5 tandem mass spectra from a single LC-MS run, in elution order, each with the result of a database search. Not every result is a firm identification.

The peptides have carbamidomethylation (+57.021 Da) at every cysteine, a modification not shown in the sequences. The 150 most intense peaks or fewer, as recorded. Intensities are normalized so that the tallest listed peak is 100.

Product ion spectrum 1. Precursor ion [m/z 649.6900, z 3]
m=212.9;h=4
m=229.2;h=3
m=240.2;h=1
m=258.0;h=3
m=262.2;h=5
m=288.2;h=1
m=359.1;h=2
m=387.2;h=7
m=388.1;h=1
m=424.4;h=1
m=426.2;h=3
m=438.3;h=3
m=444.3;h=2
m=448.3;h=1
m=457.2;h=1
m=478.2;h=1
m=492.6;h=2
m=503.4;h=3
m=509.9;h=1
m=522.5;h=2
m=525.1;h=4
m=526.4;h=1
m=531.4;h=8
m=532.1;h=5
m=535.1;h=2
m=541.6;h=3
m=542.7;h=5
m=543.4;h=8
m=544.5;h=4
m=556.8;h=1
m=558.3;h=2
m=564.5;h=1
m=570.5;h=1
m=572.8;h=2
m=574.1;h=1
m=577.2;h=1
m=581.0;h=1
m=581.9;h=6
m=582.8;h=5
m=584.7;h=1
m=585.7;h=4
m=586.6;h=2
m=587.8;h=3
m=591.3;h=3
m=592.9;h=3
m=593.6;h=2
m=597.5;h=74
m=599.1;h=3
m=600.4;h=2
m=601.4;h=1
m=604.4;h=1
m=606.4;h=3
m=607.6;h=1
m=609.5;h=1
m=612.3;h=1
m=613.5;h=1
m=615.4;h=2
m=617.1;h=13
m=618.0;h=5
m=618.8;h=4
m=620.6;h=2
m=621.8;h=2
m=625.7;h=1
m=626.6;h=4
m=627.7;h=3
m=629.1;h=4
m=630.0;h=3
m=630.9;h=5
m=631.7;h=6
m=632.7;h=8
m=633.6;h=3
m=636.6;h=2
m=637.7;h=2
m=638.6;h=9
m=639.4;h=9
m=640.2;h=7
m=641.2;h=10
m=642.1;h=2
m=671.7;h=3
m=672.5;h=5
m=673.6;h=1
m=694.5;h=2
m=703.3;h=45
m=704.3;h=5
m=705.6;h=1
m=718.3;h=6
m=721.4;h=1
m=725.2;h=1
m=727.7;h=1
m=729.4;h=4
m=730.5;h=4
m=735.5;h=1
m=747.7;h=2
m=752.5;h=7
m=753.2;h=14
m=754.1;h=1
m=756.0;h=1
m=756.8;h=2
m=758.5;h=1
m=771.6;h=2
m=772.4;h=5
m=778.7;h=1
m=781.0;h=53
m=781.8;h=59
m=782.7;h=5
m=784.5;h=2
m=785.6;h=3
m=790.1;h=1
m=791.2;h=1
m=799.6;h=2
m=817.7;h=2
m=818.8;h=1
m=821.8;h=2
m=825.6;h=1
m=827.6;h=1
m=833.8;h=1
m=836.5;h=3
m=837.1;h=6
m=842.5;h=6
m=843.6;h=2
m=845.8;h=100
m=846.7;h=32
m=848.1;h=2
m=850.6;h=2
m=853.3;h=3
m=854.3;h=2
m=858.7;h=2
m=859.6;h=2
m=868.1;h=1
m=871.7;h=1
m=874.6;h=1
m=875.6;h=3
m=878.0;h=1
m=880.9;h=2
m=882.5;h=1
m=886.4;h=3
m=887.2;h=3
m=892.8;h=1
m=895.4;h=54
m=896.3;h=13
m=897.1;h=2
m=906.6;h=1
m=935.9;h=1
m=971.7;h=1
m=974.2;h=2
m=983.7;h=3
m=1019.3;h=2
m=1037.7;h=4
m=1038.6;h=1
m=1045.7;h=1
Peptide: unassigned
Observed mass: 1946.048 Da

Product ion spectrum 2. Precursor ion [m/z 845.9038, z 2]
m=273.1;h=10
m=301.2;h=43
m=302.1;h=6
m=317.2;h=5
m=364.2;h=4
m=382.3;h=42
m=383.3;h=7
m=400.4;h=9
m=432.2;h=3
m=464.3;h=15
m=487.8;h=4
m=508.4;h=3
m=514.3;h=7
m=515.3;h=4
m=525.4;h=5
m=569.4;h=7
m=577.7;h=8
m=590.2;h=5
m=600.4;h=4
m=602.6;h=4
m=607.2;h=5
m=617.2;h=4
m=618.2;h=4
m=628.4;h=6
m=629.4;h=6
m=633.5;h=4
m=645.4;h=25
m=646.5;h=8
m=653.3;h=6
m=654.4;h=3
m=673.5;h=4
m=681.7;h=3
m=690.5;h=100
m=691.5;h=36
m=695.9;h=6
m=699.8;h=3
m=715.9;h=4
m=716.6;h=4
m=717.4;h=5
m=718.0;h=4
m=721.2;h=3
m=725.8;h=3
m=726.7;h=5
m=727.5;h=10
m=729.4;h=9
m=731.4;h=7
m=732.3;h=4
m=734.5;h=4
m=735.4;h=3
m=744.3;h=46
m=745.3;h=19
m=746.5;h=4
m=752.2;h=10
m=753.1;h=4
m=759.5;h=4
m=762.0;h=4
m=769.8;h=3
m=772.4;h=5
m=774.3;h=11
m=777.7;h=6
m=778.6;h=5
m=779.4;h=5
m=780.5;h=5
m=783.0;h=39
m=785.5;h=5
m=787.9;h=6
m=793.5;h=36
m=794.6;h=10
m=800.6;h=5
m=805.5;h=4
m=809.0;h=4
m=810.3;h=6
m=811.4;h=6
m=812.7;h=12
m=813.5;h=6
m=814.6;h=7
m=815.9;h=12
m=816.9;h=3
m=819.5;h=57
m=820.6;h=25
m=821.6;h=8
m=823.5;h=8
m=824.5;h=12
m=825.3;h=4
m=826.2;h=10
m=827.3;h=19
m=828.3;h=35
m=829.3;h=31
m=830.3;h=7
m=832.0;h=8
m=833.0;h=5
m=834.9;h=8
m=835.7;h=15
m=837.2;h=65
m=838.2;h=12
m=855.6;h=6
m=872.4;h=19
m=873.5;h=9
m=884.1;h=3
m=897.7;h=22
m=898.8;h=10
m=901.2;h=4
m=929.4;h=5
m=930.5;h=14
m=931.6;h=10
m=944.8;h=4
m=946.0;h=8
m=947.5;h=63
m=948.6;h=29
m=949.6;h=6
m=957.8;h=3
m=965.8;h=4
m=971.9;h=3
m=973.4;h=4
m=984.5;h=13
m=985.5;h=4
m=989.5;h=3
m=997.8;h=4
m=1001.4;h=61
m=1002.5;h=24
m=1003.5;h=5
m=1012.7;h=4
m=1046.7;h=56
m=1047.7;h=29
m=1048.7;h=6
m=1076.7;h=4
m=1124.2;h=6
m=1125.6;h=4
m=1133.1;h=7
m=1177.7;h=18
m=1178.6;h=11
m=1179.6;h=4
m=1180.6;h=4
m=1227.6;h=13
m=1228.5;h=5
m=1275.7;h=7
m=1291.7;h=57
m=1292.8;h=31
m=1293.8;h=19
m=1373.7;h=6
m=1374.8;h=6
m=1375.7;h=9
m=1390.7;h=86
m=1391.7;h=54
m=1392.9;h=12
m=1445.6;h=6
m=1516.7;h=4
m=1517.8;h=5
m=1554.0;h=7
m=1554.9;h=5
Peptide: HYVNMVQEPEFAAR
P(correct): 99%
Runners-up: -
PTMs: none
Molecular formula: C75H111N21O22S
Protein match: Isocitrate lyase (aceA, A0AA86JEN7)
Observed mass: 1689.793 Da
Fragment matches:
690.5	y6
1390.7	y12
837.2	p-H2O++
947.5	y8
1001.4	b8
1291.7	y11
819.5	y7
1046.7	y9
1391.7	y12 isotope
744.3	b6
301.2	b2
382.3	b3-H2O
691.5	y6 isotope
1292.8	y11 isotope
948.6	y8 isotope
1047.7	y9 isotope
820.6	y7 isotope
645.4	b5
1002.5	b8 isotope
872.4	b7
745.3	b6 isotope
1177.7	y10
464.3	y4
930.5	y8-NH3
984.5	b8-NH3
1227.6	b10
1178.6	y10 isotope
273.1	a2
931.6	y8-NH3 isotope
727.5	b6-NH3
400.4	b3
873.5	b7 isotope
646.5	b5 isotope
383.3	b3-H2O isotope
514.3	b4
628.4	b5-NH3
1373.7	y12-NH3
1445.6	b12
317.2	y3
1228.5	b10 isotope
985.5	b8-NH3 isotope
1516.7	b13

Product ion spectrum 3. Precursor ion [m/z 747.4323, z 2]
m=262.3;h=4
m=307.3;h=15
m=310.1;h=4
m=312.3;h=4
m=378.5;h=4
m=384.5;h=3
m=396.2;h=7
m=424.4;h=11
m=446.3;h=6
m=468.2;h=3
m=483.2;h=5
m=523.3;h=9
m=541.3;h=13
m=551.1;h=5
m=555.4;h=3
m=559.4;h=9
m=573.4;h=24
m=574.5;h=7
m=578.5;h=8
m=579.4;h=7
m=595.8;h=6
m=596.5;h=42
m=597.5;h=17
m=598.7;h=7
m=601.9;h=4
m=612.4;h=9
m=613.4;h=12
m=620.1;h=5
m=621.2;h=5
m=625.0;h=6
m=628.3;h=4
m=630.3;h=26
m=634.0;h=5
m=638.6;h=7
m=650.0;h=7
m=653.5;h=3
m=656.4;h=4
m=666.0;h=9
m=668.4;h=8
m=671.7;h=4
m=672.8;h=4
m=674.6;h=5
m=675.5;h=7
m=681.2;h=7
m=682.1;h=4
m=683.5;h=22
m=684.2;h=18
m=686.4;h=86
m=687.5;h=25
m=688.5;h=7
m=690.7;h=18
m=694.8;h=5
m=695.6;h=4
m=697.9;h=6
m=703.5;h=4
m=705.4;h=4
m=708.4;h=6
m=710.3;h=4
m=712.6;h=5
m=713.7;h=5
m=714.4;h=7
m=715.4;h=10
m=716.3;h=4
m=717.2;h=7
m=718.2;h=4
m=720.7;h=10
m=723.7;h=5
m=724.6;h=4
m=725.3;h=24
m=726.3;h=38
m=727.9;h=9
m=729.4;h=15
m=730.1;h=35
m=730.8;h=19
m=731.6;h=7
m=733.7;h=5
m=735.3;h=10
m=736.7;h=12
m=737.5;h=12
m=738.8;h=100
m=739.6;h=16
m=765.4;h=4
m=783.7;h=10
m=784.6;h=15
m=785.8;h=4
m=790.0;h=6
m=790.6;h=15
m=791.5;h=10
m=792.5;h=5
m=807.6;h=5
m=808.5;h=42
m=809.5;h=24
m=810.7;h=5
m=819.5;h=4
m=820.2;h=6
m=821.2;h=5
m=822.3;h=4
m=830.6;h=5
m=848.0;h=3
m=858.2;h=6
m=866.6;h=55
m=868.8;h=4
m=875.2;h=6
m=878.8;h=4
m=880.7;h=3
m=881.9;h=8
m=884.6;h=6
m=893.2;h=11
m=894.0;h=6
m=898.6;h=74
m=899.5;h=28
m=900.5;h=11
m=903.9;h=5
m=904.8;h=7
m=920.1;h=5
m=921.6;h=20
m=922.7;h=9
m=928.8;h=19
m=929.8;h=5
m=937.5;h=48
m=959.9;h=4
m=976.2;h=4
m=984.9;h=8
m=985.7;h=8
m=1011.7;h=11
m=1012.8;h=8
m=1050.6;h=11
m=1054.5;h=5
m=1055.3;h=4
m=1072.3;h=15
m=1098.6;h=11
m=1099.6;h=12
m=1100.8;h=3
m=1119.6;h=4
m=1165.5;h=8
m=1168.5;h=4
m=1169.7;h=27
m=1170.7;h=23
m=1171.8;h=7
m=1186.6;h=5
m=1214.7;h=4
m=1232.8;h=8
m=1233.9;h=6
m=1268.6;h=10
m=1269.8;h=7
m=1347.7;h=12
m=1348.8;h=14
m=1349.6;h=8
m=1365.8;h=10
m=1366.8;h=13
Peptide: KPVASLPDLPTLDK
P(correct): 99%
Runners-up: -
PTMs: none
Molecular formula: C68H116N16O21
Protein match: Tripartite tricarboxylate transporter substrate-binding protein (RGQ30_27160, A0AA86J8T1)
Observed mass: 1492.850 Da
Fragment matches:
738.8	p-H2O++
686.4	y6
898.6	y8
596.5	b6
808.5	b8
899.5	y8 isotope
1169.7	y11
687.5	y6 isotope
809.5	b8 isotope
573.4	y5
1170.7	y11 isotope
683.5	y13++
921.6	b9
597.5	b6 isotope
307.3	b3-H2O
790.6	b8-H2O
1348.8	y13-NH3
1347.7	b13
1011.7	y9
1098.6	y10
1268.6	y12
1365.8	y13
922.7	b9 isotope
668.4	y6-H2O
1012.8	y9 isotope
1232.8	b12
1349.6	y13-NH3 isotope
396.2	b4
574.5	y5 isotope
675.5	b7-H2O
1269.8	y12 isotope
1233.9	b12 isotope
1119.6	b11
262.3	y2
1214.7	b12-H2O
555.4	y5-H2O

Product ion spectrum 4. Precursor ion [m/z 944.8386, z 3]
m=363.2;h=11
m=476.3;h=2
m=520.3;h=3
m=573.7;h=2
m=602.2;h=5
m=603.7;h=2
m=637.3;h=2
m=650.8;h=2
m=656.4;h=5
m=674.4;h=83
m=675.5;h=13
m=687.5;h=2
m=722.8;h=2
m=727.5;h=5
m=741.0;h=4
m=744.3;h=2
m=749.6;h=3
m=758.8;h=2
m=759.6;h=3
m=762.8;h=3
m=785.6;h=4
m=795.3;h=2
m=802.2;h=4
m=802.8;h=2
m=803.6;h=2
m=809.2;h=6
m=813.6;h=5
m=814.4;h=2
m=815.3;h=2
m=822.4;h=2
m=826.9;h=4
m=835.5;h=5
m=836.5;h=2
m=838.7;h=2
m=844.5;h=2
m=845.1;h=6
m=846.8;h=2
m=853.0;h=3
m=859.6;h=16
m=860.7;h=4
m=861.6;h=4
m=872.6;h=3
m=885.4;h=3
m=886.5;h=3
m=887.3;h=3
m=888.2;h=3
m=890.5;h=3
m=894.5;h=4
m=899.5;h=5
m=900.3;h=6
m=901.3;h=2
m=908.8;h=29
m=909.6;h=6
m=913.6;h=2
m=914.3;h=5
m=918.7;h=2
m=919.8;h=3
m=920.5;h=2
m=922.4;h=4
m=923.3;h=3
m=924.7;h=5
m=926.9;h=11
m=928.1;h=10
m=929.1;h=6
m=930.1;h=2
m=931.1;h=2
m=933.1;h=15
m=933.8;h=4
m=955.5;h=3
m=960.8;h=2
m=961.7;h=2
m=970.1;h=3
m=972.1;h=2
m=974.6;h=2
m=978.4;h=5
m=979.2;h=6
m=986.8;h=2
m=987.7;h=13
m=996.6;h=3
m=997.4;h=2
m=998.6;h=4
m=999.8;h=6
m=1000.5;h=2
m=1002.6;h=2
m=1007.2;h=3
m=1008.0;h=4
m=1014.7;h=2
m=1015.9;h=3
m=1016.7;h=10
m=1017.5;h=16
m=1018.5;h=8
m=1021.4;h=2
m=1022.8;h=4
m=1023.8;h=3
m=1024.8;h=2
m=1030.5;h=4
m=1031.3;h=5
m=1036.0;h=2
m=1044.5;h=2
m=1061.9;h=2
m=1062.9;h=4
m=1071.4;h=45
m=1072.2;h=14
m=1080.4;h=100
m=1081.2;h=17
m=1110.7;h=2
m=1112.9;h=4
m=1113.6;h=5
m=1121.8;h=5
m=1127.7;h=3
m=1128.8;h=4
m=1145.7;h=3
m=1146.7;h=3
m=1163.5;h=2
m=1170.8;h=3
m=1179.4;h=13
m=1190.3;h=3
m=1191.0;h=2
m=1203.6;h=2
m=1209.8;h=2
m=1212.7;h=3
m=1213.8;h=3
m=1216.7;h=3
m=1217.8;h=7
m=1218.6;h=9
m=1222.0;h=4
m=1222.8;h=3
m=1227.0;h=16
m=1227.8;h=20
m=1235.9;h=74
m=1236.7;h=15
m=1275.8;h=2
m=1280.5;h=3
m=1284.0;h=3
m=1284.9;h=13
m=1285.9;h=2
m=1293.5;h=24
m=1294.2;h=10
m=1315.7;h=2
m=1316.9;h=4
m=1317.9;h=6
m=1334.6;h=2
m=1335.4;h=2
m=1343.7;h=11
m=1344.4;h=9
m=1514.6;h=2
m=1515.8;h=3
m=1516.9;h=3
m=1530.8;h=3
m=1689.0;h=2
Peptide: none found
Observed mass: 2831.494 Da

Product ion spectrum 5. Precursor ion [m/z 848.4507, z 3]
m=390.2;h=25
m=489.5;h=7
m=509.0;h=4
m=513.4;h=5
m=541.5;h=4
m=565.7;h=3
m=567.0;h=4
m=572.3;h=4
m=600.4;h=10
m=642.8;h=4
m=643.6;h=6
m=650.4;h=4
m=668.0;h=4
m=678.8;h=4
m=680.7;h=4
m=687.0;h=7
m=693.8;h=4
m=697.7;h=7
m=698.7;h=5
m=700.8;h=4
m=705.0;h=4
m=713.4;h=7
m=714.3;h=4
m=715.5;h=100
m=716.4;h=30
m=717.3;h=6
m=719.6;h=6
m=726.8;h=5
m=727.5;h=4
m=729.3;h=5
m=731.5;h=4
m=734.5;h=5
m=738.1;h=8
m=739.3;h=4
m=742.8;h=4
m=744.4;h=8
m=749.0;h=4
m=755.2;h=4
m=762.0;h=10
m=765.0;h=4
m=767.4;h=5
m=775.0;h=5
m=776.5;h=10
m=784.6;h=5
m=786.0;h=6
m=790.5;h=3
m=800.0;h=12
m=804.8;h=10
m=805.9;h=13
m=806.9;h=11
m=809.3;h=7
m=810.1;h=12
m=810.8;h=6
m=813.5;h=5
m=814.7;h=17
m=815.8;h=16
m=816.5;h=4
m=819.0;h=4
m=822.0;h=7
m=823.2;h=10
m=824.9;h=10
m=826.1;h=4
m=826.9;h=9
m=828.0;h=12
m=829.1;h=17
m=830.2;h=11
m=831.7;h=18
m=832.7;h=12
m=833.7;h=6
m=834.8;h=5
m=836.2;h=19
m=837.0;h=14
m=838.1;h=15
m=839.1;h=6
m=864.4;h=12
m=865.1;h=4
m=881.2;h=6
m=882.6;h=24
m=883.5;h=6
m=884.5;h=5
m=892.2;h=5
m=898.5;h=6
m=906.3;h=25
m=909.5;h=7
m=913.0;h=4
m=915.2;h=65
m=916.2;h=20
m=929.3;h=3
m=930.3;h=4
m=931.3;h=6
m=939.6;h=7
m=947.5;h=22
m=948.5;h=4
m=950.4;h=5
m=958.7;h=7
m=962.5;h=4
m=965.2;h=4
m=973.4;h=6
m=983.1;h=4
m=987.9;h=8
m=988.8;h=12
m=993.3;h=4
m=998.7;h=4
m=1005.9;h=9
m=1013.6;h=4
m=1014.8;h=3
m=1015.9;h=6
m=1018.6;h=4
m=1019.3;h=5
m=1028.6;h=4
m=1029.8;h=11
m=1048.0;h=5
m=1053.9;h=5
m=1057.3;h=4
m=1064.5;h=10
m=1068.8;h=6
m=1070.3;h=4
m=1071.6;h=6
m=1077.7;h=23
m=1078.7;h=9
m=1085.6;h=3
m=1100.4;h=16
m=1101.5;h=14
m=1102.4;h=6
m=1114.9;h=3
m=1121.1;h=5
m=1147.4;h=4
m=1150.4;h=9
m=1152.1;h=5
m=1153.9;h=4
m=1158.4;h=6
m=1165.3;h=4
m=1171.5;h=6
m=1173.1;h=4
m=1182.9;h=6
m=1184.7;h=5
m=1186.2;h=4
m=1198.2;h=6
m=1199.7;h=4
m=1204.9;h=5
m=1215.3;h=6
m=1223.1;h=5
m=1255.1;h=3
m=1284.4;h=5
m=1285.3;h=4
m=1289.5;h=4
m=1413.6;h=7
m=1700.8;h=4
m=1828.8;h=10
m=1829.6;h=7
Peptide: ILVEQLSVFAALENTAEPEVSQR
P(correct): 98%
Runners-up: -
PTMs: none
Molecular formula: C112H183N29O38
Protein match: DNA-directed RNA polymerase subunit alpha (rpoA, A0AA86J8X8)
Observed mass: 2542.330 Da
Fragment matches:
715.5	y6
915.2	b17++ or y8
716.4	y6 isotope
906.3	b17-H2O++
390.2	y3
882.6	b8
1077.7	b20++
831.7	y15++
1100.4	b10 or y20-H2O++
805.9	b15-H2O++
864.4	b8-H2O
1029.8	b9
600.4	y5-H2O
1828.8	b17
1829.6	b17 isotope
883.5	b8 isotope

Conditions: Microbial isolates from water of two industrial radionuclide storage pools were cultured and identified by tandem mass spectrometry proteotyping (phylopeptidomics). Each isolate proteome was analysed to determine its taxonomy, with no experimental comparison between conditions. The peptides come from proteins digested with trypsin. The peptides were measured on LTQ Orbitrap. Fragment masses are of low resolution, good to about 0.5 m/z.